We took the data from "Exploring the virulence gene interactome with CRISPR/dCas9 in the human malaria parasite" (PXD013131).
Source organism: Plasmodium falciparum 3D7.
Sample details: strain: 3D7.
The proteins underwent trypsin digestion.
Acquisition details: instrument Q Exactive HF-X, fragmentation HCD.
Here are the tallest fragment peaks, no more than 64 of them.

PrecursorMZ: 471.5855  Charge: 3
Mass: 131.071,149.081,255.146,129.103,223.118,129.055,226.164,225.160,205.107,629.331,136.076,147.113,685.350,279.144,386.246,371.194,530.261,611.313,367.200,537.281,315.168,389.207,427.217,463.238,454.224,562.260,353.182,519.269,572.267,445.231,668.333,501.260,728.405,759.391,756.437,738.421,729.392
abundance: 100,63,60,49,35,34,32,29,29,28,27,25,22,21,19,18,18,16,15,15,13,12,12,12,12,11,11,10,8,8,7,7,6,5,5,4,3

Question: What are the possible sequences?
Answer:
1. AKEENLVVYGYK: firm

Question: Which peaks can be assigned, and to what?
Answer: 129.103: y_1-H2O | 136.076: immonium Y | 147.113: y_1 | 315.168: y_5++ | 367.200: y_3 | 530.261: y_4 | 572.267: b_5 | 629.331: y_5 | 668.333: b_6-NH3 | 685.350: b_6 | 728.405: y_6